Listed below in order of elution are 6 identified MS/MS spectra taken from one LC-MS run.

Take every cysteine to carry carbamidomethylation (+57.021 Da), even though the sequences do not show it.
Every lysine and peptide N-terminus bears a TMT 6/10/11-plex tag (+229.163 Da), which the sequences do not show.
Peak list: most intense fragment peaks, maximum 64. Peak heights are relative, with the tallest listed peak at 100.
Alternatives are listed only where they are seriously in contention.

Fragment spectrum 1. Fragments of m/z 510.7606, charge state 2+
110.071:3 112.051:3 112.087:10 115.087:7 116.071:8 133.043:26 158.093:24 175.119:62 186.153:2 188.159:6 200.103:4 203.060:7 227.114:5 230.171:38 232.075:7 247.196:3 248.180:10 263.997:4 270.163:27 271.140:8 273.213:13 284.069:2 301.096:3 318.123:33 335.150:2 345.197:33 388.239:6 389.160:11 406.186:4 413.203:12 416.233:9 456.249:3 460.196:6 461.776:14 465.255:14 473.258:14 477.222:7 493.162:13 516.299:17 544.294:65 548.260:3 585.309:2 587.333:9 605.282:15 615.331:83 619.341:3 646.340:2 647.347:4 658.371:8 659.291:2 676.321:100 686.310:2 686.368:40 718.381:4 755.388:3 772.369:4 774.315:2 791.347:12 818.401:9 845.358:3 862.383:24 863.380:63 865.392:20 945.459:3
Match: DAGAAACR (0.99)
Precursor mass error: +4.4 ppm; Intensity explained: 67%; Organism: Chlamydomonas reinhardtii; Measured neutral mass: 1019.507 Da
Peak assignments: 112.087 is immonium R-NH3 | 133.043 is immonium C(cam) | 158.093 is y1-NH3+ | 175.119 is y1+ | 200.103 is internal-AGA | 230.171 is tag ion | 232.075 is internal-AC | 271.140 is internal-AGAA | 318.123 is y2-NH3+ | 335.150 is y2+ | 345.197 is b1+ | 388.239 is a2+ | 389.160 is y3-NH3+ | 406.186 is y3+ | 416.233 is b2+ | 460.196 is y4-NH3+ | 473.258 is b3+ | 477.222 is y4+ | 516.299 is a4+ | 544.294 is b4+ | 548.260 is y5+ | 587.333 is a5+ | 605.282 is y6+ | 615.331 is b5+ | 658.371 is a6+ | 659.291 is y7-NH3+ | 676.321 is y7+ | 686.368 is b6+

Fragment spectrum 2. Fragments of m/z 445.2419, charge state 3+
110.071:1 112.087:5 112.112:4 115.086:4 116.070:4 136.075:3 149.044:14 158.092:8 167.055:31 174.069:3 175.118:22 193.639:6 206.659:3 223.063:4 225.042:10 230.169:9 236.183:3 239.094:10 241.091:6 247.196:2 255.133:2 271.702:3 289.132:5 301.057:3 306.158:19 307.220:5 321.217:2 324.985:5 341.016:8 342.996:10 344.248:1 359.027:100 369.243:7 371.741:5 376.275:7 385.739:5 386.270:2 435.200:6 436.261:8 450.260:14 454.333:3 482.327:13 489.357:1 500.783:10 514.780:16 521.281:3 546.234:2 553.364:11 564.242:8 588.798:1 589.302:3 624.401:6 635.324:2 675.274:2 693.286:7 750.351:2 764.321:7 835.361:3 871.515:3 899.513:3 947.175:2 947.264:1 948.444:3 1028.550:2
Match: RLAAEEEMR (0.99)
Precursor mass error: +1.2 ppm; Intensity explained: 39%; Organism: Chlamydomonas reinhardtii; Measured neutral mass: 1332.704 Da
Peak assignments: 112.087 is immonium R-NH3 | 158.092 is y1-NH3+ | 175.118 is y1+ | 193.639 is b1++ | 230.169 is tag ion | 289.132 is y2-NH3+ | 306.158 is y2+ | 321.217 is b4++ | 385.739 is b5++ | 386.270 is b1+ | 435.200 is y3+ | 450.260 is b6++ | 482.327 is b2-NH3+ | 514.780 is b7++ | 546.234 is y4-H2O+ | 553.364 is b3-NH3+ | 564.242 is y4+ | 624.401 is b4-NH3+ | 675.274 is y5-H2O+ | 693.286 is y5+ | 764.321 is y6+ | 835.361 is y7+ | 871.515 is a6+ | 899.513 is b6+ | 948.444 is y8+ | 1028.550 is b7+

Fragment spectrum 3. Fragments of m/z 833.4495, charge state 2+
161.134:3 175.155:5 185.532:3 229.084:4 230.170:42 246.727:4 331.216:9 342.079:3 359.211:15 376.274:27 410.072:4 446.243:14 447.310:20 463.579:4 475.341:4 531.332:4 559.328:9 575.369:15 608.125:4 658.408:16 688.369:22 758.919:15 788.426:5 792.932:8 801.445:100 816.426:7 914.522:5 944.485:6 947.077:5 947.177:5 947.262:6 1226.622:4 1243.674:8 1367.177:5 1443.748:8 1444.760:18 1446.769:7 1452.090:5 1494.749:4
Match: ESIEQQM[Oxidation]QAK (0.99)
Precursor mass error: +2.1 ppm; Intensity explained: 71%; Organism: Chlamydomonas reinhardtii; Measured neutral mass: 1664.884 Da
Peak assignments: 230.170 is tag ion | 331.216 is a1+ | 359.211 is b1+ | 376.274 is y1+ | 446.243 is b2+ | 447.310 is y2+ | 531.332 is a3+ | 559.328 is b3+ | 575.369 is y3+ | 658.408 is y4-CH4SO+ | 688.369 is b4+ | 801.445 is p-CH4SO++ | 816.426 is b5+ | 914.522 is y6-CH4SO+ | 944.485 is b6+ | 1226.622 is b9-CH4SO+ | 1243.674 is y9-CH4SO+

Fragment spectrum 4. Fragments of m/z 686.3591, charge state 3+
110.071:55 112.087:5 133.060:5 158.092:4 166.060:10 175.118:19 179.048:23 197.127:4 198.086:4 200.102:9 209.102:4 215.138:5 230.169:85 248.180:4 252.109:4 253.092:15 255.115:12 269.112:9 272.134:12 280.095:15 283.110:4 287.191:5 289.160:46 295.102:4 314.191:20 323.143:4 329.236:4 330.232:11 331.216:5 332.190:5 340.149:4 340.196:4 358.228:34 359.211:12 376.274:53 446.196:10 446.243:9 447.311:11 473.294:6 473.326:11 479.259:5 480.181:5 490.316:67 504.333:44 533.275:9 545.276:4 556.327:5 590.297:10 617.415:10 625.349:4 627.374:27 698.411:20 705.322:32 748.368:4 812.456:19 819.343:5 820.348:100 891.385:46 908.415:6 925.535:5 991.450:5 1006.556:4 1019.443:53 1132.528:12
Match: ESSGDDAQLLNAHNK (0.99)
Precursor mass error: -1.8 ppm; Intensity explained: 63%; Organism: Chlamydomonas reinhardtii; Measured neutral mass: 2056.055 Da
Peak assignments: 110.071 is immonium H | 200.102 is internal-AQ | 209.102 is internal-AH | 230.169 is tag ion | 252.109 is internal-HN | 314.191 is y3++ | 323.143 is internal-NAH | 331.216 is a1+ | 359.211 is b1+ | 376.274 is y1+ | 446.243 is b2+ | 473.294 is y2-NH3+ | 490.316 is y2+ | 533.275 is b3+ | 590.297 is b4+ | 627.374 is y3+ | 698.411 is y4+ | 705.322 is b5+ | 812.456 is y5+ | 820.348 is b6+ | 891.385 is b7+ | 925.535 is y6+ | 991.450 is a8+ | 1019.443 is b8+ | 1132.528 is b9+

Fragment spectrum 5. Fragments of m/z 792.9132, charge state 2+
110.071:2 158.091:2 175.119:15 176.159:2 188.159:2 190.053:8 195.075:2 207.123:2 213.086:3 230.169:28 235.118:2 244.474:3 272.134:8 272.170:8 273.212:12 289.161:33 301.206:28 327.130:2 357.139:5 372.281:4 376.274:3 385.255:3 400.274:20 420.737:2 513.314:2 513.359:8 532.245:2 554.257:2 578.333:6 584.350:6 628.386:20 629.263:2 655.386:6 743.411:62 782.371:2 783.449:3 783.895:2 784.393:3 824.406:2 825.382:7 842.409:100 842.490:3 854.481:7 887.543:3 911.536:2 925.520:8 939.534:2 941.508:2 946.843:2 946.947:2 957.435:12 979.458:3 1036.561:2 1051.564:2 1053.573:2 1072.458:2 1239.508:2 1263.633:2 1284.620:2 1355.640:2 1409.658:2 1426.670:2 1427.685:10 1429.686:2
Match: AVLDDPVNQDNR (0.99)
Precursor mass error: +0.8 ppm; Intensity explained: 75%; Organism: Chlamydomonas reinhardtii; Measured neutral mass: 1583.812 Da
Peak assignments: 158.091 is y1-NH3+ | 175.119 is y1+ | 213.086 is internal-DP | 230.169 is tag ion | 272.134 is y2-NH3+ | 273.212 is a1+ | 289.161 is y2+ | 301.206 is b1+ | 372.281 is a2+ | 400.274 is b2+ | 513.359 is b3+ | 532.245 is y4+ | 554.257 is internal-PVNQD | 628.386 is b4+ | 629.263 is y5-NH3+ | 743.411 is b5+ | 784.393 is p-NH3++ | 824.406 is y7-H2O+ | 825.382 is y7-NH3+ | 842.409 is y7+ | 911.536 is a7+ | 939.534 is b7+ | 957.435 is y8+ | 1053.573 is b8+ | 1072.458 is y9+ | 1284.620 is y11+

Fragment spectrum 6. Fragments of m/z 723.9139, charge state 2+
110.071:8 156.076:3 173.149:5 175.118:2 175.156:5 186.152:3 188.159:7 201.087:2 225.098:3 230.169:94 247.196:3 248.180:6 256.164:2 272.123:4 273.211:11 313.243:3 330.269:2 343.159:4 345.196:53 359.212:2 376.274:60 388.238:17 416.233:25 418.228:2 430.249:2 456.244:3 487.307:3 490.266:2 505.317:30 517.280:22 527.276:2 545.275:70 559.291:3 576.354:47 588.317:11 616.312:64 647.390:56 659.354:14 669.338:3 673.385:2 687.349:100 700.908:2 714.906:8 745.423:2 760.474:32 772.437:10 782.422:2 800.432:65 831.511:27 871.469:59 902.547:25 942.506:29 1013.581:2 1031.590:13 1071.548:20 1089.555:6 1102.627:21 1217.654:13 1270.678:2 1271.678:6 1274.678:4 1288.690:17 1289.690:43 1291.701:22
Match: DAEAALAAEK (0.99)
Precursor mass error: +0.1 ppm; Intensity explained: 83%; Organism: Chlamydomonas reinhardtii; Measured neutral mass: 1445.813 Da
Peak assignments: 201.087 is internal-AE | 230.169 is tag ion | 256.164 is internal-AAL | 272.123 is internal-AEA | 343.159 is internal-AEAA | 345.196 is b1+ | 376.274 is y1+ | 388.238 is a2+ | 416.233 is b2+ | 487.307 is y2-H2O+ | 505.317 is y2+ | 517.280 is a3+ | 545.275 is b3+ | 576.354 is y3+ | 588.317 is a4+ | 616.312 is b4+ | 647.390 is y4+ | 659.354 is a5+ | 669.338 is b5-H2O+ | 687.349 is b5+ | 714.906 is p-H2O++ | 760.474 is y5+ | 772.437 is a6+ | 782.422 is b6-H2O+ | 800.432 is b6+ | 831.511 is y6+ | 871.469 is b7+ | 902.547 is y7+ | 942.506 is b8+ | 1013.581 is y8-H2O+ | 1031.590 is y8+ | 1071.548 is b9+ | 1102.627 is y9+

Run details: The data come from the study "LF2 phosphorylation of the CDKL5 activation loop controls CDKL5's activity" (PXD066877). Source organism: Chlamydomonas reinhardtii. The study asks how the kinase CDKL5 (LF5) is activated by LF2 and how its loss changes cilia in Chlamydomonas. Purified flagella from wild type and lf5 mutant cells, along with CDKL5 mutant and rescued strains, were compared by TMT-labelled proteomics and phosphoproteomics. Each run holds a TMT mix of several strains. Sample conditions: method: TMT 6-plex, Q Exactive Plus. The enzyme used for digestion was trypsin. Which fragmentation method? HCD.